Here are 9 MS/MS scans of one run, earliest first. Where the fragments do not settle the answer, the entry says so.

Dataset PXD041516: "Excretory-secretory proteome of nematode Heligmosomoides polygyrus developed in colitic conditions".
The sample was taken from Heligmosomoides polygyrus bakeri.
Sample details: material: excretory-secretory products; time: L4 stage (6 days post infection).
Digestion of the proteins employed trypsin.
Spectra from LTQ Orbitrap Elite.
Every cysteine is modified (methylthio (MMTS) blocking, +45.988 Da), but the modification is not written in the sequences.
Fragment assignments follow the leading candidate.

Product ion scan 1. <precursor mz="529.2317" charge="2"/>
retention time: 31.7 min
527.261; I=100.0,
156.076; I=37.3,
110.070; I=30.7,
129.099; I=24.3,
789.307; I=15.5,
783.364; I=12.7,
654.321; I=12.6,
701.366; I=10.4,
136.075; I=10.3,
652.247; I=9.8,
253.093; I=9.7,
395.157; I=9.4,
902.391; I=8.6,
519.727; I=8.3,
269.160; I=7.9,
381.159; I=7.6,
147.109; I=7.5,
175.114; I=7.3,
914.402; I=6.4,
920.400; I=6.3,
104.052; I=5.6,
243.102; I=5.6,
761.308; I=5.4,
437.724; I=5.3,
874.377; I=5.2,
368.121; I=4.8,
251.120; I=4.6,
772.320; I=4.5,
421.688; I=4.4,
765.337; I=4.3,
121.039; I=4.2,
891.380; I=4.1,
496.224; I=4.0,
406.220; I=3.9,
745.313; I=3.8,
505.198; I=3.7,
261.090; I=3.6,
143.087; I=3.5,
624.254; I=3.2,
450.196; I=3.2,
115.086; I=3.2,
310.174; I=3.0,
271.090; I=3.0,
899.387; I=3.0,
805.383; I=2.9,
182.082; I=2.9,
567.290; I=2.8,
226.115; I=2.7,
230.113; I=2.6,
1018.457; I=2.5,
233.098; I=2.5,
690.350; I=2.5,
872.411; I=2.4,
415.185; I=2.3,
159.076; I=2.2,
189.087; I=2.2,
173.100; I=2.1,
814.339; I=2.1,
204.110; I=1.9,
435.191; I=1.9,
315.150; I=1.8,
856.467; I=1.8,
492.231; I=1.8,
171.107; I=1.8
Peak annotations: {"imm. H": 110.070, "y1": 156.076, "b2": 253.093, "y2": 269.160, "b3": 368.121, "b6²⁺": 395.157, "y3": 406.220, "a5": 624.254, "b5": 652.247, "y5": 690.350, "a6": 761.308, "b6": 789.307, "b7": 902.391, "y7": 920.400}
Best candidate: HDDHFHIH
Confidence: firm
Backbone bonds with an ion: 6 of 7
Organism: Heligmosomoides polygyrus
Precursor neutral mass: 1056.449 Da
Peptide ends: one end was not made by the enzyme

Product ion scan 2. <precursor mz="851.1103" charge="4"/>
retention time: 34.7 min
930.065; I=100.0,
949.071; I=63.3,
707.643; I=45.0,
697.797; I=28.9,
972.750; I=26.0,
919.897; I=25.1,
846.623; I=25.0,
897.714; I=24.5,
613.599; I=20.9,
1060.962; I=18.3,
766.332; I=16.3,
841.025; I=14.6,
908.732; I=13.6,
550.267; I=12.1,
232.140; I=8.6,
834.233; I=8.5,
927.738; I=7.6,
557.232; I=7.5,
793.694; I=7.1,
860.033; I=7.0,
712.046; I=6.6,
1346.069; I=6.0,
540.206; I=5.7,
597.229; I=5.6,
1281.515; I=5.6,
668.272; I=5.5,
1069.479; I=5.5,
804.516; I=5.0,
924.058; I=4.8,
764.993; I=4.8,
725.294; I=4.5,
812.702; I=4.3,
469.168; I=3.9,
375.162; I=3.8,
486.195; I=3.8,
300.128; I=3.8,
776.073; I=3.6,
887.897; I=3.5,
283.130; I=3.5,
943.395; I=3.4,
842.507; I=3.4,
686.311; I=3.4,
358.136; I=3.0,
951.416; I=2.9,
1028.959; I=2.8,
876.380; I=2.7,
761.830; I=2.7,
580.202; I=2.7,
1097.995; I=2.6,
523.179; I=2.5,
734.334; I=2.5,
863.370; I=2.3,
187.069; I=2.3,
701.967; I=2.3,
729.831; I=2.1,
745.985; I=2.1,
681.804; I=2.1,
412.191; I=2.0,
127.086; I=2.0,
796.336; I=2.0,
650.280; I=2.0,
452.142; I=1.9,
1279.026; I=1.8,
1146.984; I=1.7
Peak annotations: {"b2": 187.069, "y2": 232.140, "internal NGQ": 300.128, "b4": 358.136, "b5-NH3": 469.168, "b5": 486.195, "b6-NH3": 540.206, "y11²⁺": 550.267, "b6": 557.232, "b7-NH3": 597.229, "y18³⁺": 613.599, "y21³⁺": 707.643, "y15-CH4SO²⁺": 734.334, "y22³⁺": 745.985, "y23³⁺": 764.993, "y15²⁺": 766.332, "y25³⁺": 841.025, "y26³⁺": 860.033, "y17²⁺": 863.370, "y18-CH4SO²⁺": 887.897, "y27³⁺": 897.714, "y18²⁺": 919.897, "y28³⁺": 930.065, "y29³⁺": 949.071, "y30³⁺": 972.750, "y21-CH4SO²⁺": 1028.959, "y21²⁺": 1060.962, "y23²⁺": 1146.984, "b14": 1281.515, "y27²⁺": 1346.069}
Best candidate: GENGQAGPP[Oxidation]GPMGDPGQP[Oxidation]GHP[Oxidation]GM[Oxidation]DGRP[Oxidation]GAP[Oxidation]GQDGR
Confidence: tentative
Precursor neutral mass: 3400.412 Da

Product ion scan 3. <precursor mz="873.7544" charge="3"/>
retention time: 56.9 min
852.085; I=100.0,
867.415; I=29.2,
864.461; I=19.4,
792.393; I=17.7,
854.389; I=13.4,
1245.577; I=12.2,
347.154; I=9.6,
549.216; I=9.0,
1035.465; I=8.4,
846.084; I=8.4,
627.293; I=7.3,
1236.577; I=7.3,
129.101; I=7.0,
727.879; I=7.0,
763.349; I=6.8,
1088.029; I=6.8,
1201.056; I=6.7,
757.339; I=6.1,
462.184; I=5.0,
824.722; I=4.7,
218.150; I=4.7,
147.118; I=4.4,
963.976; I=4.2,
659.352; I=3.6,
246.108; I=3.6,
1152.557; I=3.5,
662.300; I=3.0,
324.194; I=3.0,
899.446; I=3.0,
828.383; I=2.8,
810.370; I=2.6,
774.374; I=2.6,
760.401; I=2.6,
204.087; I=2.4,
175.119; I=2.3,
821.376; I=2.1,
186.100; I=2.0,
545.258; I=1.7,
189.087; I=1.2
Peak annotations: {"y1-H2O": 129.101, "y2": 218.150, "b5": 545.258, "y12²⁺": 659.352, "y13²⁺": 727.879, "y14-CH4SO²⁺": 760.401, "y14²⁺": 792.393, "b7": 821.376, "p-CH4SO³⁺": 852.085, "p-H2O³⁺": 867.415, "y16²⁺": 899.446, "y17²⁺": 963.976, "b9": 1035.465, "y19²⁺": 1088.029, "y20²⁺": 1152.557, "b21²⁺": 1201.056, "b22²⁺": 1236.577, "y22²⁺": 1245.577}
Best candidate: KGEETFEVDEHPRPATTM[Oxidation]ESLAK via the M+1 peak
Confidence: tentative
Could also be: KGEETFEVDEHPRP[Oxidation]ATTMESLAK via the M+1 peak (speculative); KGEETFEVDEHP[Oxidation]RPATTMESLAK via the M+1 peak (speculative)
Organism: Heligmosomoides polygyrus
Precursor neutral mass: 2618.241 Da (M+1 peak)

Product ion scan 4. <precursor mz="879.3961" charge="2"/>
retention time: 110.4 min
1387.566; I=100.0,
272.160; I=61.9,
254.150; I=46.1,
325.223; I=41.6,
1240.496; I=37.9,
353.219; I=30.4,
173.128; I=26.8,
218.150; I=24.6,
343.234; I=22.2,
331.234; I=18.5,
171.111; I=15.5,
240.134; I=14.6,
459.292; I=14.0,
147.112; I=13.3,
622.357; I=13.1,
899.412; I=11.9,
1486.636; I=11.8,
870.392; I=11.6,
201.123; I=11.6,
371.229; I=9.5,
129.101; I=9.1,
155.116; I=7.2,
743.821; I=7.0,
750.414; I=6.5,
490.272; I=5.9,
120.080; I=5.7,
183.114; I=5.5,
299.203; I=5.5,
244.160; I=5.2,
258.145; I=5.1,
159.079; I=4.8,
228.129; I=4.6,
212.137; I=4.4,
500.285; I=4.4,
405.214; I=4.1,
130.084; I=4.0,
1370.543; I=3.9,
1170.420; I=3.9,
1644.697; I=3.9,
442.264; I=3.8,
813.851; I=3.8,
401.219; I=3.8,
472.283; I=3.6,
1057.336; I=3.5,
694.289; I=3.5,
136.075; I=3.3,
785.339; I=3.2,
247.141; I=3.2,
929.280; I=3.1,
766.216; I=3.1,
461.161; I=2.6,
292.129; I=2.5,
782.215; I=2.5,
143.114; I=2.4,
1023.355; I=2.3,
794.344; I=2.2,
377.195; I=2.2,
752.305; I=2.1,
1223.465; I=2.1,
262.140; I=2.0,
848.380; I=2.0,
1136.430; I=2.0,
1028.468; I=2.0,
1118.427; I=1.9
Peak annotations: {"imm. F": 120.080, "y1-H2O": 129.101, "y1-NH3": 130.084, "imm. Y": 136.075, "y1": 147.112, "b2": 171.111, "y2-NH3": 201.123, "y2": 218.150, "internal GTV-H2O": 240.134, "b3-H2O": 254.150, "internal GTV": 258.145, "b3": 272.160, "internal QY": 292.129, "y3": 331.234, "a4": 343.234, "b4-H2O": 353.219, "b4": 371.229, "internal YQL": 405.214, "y4-NH3": 442.264, "y4": 459.292, "b5-H2O": 500.285, "y5": 622.357, "y11²⁺": 694.289, "y12²⁺": 743.821, "y6": 750.414, "y13-H2O²⁺": 785.339, "y13²⁺": 794.344, "y14-H2O²⁺": 813.851, "p-H2O²⁺": 870.392, "y7": 899.412, "b10-H2O": 1118.427, "b10": 1136.430, "y10-NH3": 1223.465, "y10": 1240.496, "y11-NH3": 1370.543, "y11": 1387.566, "y12": 1486.636, "y14": 1644.697}
Best candidate: LGTVFN[Ammonia-loss]DECQYQLAK
Confidence: fair
Precursor neutral mass: 1756.778 Da

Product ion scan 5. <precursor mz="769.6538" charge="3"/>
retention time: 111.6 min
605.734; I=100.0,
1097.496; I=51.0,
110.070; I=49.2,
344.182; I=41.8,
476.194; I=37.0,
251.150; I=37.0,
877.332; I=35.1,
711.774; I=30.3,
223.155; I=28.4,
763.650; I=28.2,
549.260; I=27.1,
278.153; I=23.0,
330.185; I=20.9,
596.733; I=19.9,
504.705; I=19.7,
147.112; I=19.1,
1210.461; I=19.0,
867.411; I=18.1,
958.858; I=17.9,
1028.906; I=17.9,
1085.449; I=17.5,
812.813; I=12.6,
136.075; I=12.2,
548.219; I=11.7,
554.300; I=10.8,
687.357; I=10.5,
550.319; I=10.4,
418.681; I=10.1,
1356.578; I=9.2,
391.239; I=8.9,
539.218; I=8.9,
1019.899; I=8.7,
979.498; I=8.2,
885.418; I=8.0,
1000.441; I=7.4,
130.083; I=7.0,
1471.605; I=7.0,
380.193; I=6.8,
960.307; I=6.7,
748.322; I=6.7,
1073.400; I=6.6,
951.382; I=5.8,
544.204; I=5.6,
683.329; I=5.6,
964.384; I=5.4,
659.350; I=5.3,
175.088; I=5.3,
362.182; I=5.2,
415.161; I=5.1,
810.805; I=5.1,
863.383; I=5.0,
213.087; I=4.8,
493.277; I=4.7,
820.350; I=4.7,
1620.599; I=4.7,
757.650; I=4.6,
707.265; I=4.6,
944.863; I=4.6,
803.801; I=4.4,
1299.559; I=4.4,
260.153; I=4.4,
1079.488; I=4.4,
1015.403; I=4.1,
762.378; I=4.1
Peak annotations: {"imm. H": 110.070, "y1": 147.112, "a2": 223.155, "b2": 251.150, "y2": 278.153, "b3-H2O": 362.182, "b3": 380.193, "y3": 391.239, "p-H2O³⁺": 763.650, "b16²⁺": 958.858, "y16²⁺": 964.384, "b17²⁺": 1015.403, "y17-H2O²⁺": 1019.899, "y17²⁺": 1028.906, "y18²⁺": 1085.449}
Best candidate: HLEN[Deamidated]GRCDSEDPDWQSLMK
Confidence: tentative
Could also be: HLENGRCDSEDPDWQ[Deamidated]SLMK (speculative)
Precursor neutral mass: 2305.940 Da

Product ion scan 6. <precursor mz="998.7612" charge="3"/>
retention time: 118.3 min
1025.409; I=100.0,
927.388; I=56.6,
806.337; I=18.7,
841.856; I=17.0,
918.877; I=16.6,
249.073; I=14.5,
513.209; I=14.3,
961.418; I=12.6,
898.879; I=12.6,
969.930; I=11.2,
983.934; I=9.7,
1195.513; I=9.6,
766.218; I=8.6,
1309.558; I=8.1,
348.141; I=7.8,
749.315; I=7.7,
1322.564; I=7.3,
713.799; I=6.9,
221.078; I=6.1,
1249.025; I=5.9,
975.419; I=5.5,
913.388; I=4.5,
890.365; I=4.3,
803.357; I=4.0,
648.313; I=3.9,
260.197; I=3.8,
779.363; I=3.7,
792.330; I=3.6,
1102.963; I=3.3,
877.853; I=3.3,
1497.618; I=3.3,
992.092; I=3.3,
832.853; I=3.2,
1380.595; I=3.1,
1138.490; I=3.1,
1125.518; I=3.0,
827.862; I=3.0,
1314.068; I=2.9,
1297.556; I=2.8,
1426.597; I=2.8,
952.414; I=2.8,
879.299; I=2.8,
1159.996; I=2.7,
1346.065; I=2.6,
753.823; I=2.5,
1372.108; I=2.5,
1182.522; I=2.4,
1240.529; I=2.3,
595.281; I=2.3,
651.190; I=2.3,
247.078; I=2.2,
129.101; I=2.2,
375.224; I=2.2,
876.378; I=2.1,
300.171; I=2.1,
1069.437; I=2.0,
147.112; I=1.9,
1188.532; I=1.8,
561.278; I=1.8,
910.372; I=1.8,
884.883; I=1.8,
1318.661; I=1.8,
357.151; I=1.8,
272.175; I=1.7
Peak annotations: {"y1-H2O": 129.101, "y1": 147.112, "a2": 221.078, "b2": 249.073, "y2": 260.197, "b3": 348.141, "internal NANG": 357.151, "y3": 375.224, "y9²⁺": 513.209, "y6": 648.313, "internal PCMSAD": 651.190, "b12²⁺": 713.799, "b13²⁺": 749.315, "y7": 779.363, "b14²⁺": 806.337, "b15-H2O²⁺": 832.853, "b15²⁺": 841.856, "b16-NH3²⁺": 890.365, "b16²⁺": 898.879, "b17-NH3²⁺": 918.877, "b17²⁺": 927.388, "b18-NH3²⁺": 975.419, "b18²⁺": 983.934, "p-NH3³⁺": 992.092, "y9": 1025.409, "b9": 1069.437, "y10": 1138.490, "b10": 1182.522, "y11": 1195.513, "y23-NH3²⁺": 1240.529, "y23²⁺": 1249.025, "b11": 1297.556, "y12": 1309.558, "y24-NH3²⁺": 1314.068, "y24²⁺": 1322.564, "y25²⁺": 1372.108, "y13": 1380.595, "b12": 1426.597, "b13": 1497.618}
Best candidate: VCVFGDQHHLDEANANGIPCMSADDLK via the M+3 peak
Confidence: firm
Backbone bonds with an ion: 18 of 26
Organism: Heligmosomoides polygyrus
Precursor neutral mass: 2993.262 Da (M+3 peak)

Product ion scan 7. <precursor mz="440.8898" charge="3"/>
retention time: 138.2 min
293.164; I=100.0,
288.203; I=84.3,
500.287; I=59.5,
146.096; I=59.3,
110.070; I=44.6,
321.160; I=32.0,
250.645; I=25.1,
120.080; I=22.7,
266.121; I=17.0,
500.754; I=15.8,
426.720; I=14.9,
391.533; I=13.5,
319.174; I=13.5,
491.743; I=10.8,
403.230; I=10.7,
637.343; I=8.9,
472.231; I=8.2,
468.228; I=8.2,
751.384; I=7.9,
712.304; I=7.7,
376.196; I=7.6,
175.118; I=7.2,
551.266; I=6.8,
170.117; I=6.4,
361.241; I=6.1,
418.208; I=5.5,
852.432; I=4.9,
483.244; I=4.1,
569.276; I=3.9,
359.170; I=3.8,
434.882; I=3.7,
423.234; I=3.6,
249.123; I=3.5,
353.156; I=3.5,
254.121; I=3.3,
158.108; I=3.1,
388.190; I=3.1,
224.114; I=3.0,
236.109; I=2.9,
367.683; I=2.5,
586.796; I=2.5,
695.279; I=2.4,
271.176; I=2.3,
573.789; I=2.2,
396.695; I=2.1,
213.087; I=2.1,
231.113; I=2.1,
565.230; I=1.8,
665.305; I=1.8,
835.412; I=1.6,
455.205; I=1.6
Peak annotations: {"imm. H": 110.070, "imm. F": 120.080, "y1": 175.118, "internal PD": 213.087, "y4²⁺": 250.645, "y2-NH3": 271.176, "y2": 288.203, "y5²⁺": 319.174, "y3": 403.230, "y4": 500.287, "y5": 637.343}
Best candidate: YFFSHHPDLR via the M+2 peak
Confidence: good
Backbone bonds with an ion: 5 of 9
Organism: Heligmosomoides polygyrus
Precursor neutral mass: 1319.648 Da (M+2 peak)

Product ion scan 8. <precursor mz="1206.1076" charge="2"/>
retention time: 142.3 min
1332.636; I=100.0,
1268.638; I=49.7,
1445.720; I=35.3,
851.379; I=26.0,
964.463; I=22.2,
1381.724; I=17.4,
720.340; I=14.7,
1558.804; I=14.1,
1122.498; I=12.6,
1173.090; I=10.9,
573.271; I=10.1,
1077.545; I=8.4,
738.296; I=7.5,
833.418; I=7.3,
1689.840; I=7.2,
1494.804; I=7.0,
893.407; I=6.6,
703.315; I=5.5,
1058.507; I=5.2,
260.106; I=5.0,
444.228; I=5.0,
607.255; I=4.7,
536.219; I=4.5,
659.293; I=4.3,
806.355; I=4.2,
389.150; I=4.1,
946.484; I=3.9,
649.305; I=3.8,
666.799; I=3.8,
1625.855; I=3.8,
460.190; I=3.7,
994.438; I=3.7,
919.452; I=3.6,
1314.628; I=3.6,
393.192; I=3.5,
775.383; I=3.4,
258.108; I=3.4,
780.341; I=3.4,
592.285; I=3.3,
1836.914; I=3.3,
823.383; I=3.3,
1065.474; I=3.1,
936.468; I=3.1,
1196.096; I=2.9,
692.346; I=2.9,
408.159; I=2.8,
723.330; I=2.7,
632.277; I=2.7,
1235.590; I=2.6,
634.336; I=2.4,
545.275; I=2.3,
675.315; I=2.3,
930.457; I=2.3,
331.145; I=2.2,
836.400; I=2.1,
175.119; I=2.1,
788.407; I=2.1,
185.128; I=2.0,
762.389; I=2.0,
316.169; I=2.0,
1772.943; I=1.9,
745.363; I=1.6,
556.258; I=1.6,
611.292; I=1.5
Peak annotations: {"y1": 175.119, "b2": 185.128, "internal QE": 258.108, "internal MQ": 260.106, "b3": 316.169, "internal AMQ": 331.145, "internal MQE": 389.150, "y3": 393.192, "internal EFM": 408.159, "b4": 444.228, "internal MQEF": 536.219, "a5": 545.275, "b5": 573.271, "y5": 659.293, "a6": 692.346, "b6-NH3": 703.315, "b6": 720.340, "y6": 806.355, "a7": 823.383, "b7": 851.379, "a8": 936.468, "b8": 964.463, "y8": 994.438, "y10-CH4SO": 1058.507, "y9": 1065.474, "b9": 1077.545, "y10": 1122.498, "p-CH4SO²⁺": 1173.090, "p-H2O²⁺": 1196.096, "y11": 1235.590, "y12-CH4SO": 1268.638, "y12-H2O": 1314.628, "y12": 1332.636, "y13-CH4SO": 1381.724, "y13": 1445.720, "y14-CH4SO": 1494.804, "y14": 1558.804, "y15-CH4SO": 1625.855, "y15": 1689.840, "y16": 1836.914}
Best candidate: LAMQEFMILPIGATSFHEAM[Oxidation]R via the M+2 peak
Confidence: good
Backbone bonds with an ion: 16 of 20
Organism: Heligmosomoides polygyrus
Precursor neutral mass: 2410.201 Da (M+2 peak)

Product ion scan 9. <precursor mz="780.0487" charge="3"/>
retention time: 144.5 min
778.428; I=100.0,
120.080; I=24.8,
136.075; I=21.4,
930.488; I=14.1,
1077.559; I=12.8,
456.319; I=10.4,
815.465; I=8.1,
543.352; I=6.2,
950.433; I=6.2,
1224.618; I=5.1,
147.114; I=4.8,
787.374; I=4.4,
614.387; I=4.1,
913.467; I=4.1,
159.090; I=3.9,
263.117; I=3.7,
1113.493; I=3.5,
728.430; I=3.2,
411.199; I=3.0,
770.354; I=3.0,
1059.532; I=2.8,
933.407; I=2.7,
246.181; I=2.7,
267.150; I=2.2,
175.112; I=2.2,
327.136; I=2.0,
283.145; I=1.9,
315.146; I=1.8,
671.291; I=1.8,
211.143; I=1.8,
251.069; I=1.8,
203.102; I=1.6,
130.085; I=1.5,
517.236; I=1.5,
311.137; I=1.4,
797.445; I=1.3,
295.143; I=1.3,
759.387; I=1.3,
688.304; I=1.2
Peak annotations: {"imm. F": 120.080, "y1-NH3": 130.085, "imm. Y": 136.075, "y1": 147.114, "imm. W": 159.090, "b2": 203.102, "internal PL": 211.143, "y2": 246.181, "internal FF-CO": 267.150, "internal YF-CO": 283.145, "internal FF": 295.143, "internal YF": 311.137, "internal WQ": 315.146, "internal YY": 327.136, "y4": 456.319, "b4": 517.236, "y5": 543.352, "y6": 614.387, "b6": 688.304, "y7": 728.430, "b7-NH3": 770.354, "b7": 787.374, "y8-H2O": 797.445, "y8": 815.465, "y9-NH3": 913.467, "y9": 930.488, "b8-NH3": 933.407, "b8": 950.433, "y10-H2O": 1059.532, "y10": 1077.559, "b9": 1113.493, "y11": 1224.618}
Best candidate: TTWQNGVYYFFDSNASPLVK via the M+1 peak
Confidence: firm
Backbone bonds with an ion: 15 of 19
Precursor neutral mass: 2337.124 Da (M+1 peak)